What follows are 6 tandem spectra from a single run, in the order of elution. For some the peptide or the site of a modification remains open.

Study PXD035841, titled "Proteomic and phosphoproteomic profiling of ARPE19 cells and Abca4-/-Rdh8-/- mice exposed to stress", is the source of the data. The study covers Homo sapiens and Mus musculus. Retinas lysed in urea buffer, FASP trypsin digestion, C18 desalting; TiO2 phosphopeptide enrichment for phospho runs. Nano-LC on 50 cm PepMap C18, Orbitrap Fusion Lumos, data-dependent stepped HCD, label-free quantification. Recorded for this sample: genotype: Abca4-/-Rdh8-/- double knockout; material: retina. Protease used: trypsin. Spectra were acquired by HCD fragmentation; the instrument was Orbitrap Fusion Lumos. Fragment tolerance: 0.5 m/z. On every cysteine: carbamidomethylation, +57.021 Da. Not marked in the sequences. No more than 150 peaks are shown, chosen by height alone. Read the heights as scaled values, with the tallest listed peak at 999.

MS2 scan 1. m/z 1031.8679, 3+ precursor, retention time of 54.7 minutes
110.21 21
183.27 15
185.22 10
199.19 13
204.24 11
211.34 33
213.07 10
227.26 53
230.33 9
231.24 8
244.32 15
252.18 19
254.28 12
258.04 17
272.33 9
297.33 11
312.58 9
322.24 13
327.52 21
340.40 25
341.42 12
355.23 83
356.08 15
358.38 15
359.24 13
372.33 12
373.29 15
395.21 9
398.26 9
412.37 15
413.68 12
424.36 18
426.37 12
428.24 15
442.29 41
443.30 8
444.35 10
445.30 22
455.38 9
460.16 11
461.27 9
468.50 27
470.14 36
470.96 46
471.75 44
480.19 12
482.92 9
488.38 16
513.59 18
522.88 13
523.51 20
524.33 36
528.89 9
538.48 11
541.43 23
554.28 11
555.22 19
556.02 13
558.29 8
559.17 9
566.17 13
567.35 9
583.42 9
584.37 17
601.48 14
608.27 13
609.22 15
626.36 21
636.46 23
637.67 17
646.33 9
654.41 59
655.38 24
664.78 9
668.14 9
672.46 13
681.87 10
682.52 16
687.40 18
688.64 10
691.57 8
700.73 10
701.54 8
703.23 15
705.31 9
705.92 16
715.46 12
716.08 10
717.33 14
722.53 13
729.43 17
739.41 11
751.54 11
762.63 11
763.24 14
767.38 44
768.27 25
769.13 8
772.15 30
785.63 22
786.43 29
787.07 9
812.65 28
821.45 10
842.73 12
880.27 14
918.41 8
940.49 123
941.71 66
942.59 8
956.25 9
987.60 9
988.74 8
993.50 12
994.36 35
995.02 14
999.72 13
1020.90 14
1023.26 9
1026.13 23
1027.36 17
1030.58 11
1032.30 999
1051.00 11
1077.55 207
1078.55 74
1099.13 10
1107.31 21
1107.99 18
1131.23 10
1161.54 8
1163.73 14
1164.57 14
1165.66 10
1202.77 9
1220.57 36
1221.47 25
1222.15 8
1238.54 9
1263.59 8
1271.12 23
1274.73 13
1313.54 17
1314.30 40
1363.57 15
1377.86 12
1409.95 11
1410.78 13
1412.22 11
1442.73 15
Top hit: IPEQSVLLLHACAHN[Deamidated]PTGVDPRPEQWK (prob. 60%) / none of these (prob. 40%)
Ion assignments: 110.21: H immonium | 183.27: a2 | 211.34: b2 | 340.40: b3 | 468.50: b4 | 470.96: y7^2+ | 524.33: b14^3+ | 636.46: b6-18 | 654.41: b6 | 655.38: b6 13C | 687.40: y5 | 767.38: b7 | 768.27: b7 13C | 785.63: b14^2+ | 940.49: y7 | 994.36: y26^3+ | 1026.13: precursor-18^3+ | 1077.55: b20^2+ | 1107.99: y19^2+ | 1220.57: y21^2+ | 1409.95: y12

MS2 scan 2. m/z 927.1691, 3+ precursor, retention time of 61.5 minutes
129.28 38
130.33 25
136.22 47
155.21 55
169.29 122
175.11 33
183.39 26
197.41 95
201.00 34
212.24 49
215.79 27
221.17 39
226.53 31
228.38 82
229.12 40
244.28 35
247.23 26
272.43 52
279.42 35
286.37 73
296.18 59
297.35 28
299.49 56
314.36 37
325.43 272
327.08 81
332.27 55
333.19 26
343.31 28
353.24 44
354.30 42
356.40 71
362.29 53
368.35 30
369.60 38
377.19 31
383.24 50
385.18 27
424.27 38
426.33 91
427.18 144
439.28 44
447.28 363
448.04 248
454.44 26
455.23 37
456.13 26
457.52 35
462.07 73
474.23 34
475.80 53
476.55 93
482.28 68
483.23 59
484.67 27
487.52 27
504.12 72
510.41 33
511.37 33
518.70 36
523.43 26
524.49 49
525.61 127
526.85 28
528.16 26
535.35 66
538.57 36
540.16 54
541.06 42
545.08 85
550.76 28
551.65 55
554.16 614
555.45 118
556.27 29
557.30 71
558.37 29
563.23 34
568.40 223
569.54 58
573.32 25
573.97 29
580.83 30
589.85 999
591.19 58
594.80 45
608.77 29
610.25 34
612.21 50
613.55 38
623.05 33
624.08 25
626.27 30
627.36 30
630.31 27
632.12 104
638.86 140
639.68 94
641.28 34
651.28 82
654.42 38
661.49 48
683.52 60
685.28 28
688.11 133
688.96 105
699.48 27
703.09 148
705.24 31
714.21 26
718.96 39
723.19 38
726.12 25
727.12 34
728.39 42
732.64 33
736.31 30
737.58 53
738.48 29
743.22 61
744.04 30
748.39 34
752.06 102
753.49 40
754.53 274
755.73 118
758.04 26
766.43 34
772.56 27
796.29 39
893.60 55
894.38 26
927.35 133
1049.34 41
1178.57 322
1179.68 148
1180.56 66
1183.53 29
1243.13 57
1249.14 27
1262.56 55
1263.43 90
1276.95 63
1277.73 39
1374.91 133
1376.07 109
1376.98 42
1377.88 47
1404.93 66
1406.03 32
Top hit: KAVQGGAAAPVVGAVQPVPGMPPMPQAPR isolated at M+1 (prob. 90%)
Ion assignments: 175.11: y1 | 343.31: y3 | 426.33: b10^2+ | 427.18: b4 | 447.28: y8^2+ | 525.61: b12^2+ | 554.16: b13^2+ | 568.40: y5 | 569.54: y5 13C | 638.86: b15^2+ | 683.52: b8 | 688.11: y13^2+ | 699.48: y6 | 703.09: b16^2+ | 754.53: b9 | 893.60: y8 | 1178.57: y11 | 1179.68: y11 13C | 1276.95: b15 | 1374.91: y13 | 1376.07: y13 13C | 1404.93: b16 | 1406.03: b16 13C

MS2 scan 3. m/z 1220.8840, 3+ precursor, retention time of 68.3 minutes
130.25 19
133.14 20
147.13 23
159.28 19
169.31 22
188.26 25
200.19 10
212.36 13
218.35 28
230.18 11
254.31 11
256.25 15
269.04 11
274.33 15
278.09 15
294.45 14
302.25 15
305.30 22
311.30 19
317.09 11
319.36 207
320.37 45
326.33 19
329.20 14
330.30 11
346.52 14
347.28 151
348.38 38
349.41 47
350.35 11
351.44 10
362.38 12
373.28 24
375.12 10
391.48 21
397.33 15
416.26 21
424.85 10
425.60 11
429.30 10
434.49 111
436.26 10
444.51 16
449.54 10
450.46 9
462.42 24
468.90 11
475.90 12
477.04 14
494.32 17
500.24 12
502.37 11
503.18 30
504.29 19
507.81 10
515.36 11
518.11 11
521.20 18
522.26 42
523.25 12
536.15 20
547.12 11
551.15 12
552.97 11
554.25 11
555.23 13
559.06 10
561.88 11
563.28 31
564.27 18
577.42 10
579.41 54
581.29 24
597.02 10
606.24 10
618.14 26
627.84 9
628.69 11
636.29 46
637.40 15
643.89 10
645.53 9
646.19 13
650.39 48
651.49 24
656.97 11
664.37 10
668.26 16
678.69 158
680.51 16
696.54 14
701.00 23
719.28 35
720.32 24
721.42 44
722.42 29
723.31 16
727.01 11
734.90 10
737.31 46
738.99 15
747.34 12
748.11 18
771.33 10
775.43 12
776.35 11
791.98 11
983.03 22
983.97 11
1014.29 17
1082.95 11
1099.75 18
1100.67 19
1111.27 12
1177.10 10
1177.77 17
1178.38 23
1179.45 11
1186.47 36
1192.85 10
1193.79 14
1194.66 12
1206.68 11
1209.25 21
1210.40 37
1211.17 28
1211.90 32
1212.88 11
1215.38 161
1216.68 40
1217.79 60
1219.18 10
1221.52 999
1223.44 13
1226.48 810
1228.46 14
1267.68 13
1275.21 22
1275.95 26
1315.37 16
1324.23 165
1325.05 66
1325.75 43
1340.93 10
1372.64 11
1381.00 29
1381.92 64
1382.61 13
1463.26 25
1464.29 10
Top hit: CWSSDTYNPVPGVMHGVPSSNN[Deamidated]YQGGFGTTLMAK (prob. 40%) / CWSSDTYNPVPGVMHGVPSSN[Deamidated]NYQGGFGTTLMAK (prob. 30%) / CWSSDTYNPVPGVMHGVPSSNNYQ[Deamidated]GGFGTTLMAK (prob. 15%)
The site of the modification is ambiguous.
Ion assignments for the first candidate: 130.25: y1-17 | 133.14: a1 | 147.13: y1 | 159.28: W immonium | 218.35: y2 | 347.28: b2 | 349.41: y3 | 350.35: y3 13C | 416.26: b3-18 | 434.49: b3 or y8^2+ | 462.42: y4 | 503.18: b4-18 | 521.20: b4 | 563.28: y5 | 636.29: b5 | 637.40: b5 13C | 719.28: b6-18 | 721.42: y7 | 737.31: b6 | 1014.29: b8 | 1177.77: y23^2+ | 1226.48: y24^2+ | 1324.23: y26^2+

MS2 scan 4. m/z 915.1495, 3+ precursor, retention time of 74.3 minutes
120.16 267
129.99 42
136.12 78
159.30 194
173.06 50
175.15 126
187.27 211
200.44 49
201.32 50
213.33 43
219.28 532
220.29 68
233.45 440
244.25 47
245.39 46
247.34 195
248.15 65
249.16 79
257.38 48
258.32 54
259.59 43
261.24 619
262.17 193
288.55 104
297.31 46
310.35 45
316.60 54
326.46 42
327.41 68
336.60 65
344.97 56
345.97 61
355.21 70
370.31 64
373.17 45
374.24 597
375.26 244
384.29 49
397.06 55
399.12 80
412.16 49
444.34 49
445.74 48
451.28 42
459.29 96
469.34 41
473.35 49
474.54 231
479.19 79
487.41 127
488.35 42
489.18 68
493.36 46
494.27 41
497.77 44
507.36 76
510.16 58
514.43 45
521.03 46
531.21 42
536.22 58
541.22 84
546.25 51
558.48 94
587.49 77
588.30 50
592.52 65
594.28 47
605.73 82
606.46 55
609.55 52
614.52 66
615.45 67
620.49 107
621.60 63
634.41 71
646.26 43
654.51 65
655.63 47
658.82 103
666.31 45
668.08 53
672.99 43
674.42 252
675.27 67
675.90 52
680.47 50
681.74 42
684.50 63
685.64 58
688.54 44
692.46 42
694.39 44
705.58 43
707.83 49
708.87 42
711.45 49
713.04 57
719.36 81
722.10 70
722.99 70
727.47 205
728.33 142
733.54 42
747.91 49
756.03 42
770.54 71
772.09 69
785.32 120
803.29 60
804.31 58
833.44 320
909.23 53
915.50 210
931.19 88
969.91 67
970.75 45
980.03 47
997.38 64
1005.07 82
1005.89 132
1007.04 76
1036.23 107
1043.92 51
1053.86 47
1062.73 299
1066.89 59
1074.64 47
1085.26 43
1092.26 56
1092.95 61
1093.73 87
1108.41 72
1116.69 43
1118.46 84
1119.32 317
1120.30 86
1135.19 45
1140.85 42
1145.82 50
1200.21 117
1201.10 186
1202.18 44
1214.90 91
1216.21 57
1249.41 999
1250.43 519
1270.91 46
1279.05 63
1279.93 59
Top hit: FVPYLIAGIQHGCQDIGAQ[Deamidated]SLSVLR (prob. 50%) / FVPYLIAGIQHGCQ[Deamidated]DIGAQSLSVLR (prob. 15%) / FVPYLIAGIQHGCQDIGAQSLSVLR isolated at M+1 (prob. 15%) / FVPYLIAGIQ[Deamidated]HGCQDIGAQSLSVLR (prob. 10%)
Ion assignments for the first candidate: 120.16: F immonium | 136.12: Y immonium | 175.15: y1 | 219.28: a2 | 247.34: b2 | 474.54: y4 | 507.36: b4 | 587.49: y5 | 620.49: b5 or b11^2+ | 674.42: y6 | 675.27: y6 13C | 733.54: b6 | 833.44: y23^3+ | 1062.73: y20^2+ | 1119.32: y21^2+ | 1201.10: y22^2+ | 1249.41: y23^2+

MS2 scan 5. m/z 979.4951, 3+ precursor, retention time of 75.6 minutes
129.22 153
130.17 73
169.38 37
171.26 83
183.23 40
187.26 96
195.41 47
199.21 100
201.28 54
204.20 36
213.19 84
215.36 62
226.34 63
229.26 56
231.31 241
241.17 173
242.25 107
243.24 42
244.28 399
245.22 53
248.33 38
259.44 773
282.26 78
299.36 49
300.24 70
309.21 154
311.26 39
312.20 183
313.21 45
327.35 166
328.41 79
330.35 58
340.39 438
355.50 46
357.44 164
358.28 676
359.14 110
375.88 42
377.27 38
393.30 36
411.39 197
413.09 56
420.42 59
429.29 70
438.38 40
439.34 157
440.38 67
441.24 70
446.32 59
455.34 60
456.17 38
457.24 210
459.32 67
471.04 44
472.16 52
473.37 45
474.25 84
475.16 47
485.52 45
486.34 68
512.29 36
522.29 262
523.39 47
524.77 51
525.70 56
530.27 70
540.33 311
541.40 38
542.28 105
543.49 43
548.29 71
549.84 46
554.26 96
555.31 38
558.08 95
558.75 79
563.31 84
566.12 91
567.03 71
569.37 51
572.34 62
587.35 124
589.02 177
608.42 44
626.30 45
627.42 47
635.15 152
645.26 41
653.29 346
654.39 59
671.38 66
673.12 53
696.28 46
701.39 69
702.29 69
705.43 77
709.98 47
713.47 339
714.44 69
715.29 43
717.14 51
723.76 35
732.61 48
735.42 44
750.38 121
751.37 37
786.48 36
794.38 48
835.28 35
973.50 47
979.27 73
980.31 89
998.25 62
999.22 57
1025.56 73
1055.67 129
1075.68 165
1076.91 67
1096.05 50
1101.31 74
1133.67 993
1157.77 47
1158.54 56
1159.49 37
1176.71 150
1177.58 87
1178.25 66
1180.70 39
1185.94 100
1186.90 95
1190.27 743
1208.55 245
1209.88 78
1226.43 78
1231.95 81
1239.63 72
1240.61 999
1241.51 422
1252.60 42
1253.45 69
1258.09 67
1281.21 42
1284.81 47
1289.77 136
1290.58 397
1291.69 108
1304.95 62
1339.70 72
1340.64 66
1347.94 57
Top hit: EEVVTIDTWM[Oxidation]Q[Deamidated]GLLKPTCLYGQLPK (prob. 90%)
Ion assignments: 129.22: y1-18 | 231.31: a2 | 241.17: b2-18 | 244.28: y2 | 259.44: b2 | 340.39: b3-18 or y3-17 | 357.44: y3 | 358.28: b3 | 359.14: b3 13C | 439.34: b4-18 | 457.24: b4 | 485.52: y4 | 540.33: b5-18 or y9^2+ | 542.28: y5 | 589.02: y10^2+ | 653.29: y11^2+ or b6-18 | 671.38: b6 | 705.43: y6 | 786.48: b7 | 1055.67: b9-18 | 1133.67: y19^2+ | 1176.71: y10 | 1177.58: y10 13C | 1190.27: y20^2+ | 1231.95: y21-18^2+ | 1240.61: y21^2+ | 1290.58: y22^2+ or b22^2+

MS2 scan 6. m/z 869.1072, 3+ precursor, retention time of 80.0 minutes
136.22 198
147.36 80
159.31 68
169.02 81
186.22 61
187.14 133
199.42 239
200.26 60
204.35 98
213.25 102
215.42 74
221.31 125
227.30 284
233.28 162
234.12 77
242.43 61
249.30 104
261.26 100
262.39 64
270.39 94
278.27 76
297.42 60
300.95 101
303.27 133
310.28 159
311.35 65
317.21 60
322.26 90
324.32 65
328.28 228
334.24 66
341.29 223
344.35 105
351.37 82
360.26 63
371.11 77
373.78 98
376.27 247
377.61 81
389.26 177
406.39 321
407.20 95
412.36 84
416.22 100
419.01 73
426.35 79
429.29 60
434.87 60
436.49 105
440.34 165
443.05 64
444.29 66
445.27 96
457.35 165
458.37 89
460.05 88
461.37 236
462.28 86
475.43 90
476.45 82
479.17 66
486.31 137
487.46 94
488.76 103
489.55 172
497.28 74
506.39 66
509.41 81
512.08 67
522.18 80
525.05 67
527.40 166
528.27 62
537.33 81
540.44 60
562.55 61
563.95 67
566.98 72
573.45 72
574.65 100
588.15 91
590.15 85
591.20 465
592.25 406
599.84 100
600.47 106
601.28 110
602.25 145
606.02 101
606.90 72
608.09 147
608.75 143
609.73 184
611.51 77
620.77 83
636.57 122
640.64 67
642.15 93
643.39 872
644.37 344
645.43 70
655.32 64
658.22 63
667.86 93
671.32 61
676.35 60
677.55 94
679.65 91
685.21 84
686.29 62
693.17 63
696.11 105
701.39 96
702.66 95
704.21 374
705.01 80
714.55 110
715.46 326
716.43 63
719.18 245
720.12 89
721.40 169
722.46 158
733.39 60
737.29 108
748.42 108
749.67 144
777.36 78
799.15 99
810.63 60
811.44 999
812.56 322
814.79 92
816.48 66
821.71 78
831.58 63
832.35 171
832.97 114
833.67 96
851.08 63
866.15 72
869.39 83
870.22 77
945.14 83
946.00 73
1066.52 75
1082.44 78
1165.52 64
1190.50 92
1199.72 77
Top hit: LLTFPDYLPCSVM[Oxidation]LQPAPQDVGK (prob. 99%)
Ion assignments: 136.22: Y immonium | 204.35: y2 | 227.30: b2 | 303.27: y3 | 310.28: b3-18 | 328.28: b3 | 406.39: y8^2+ | 457.35: b4-18 | 475.43: b4 | 600.47: y11^2+ | 643.39: y6 | 644.37: y6 13C | 704.21: b12^2+ | 714.55: y7 | 811.44: y8 | 812.56: y8 13C | 1199.72: y11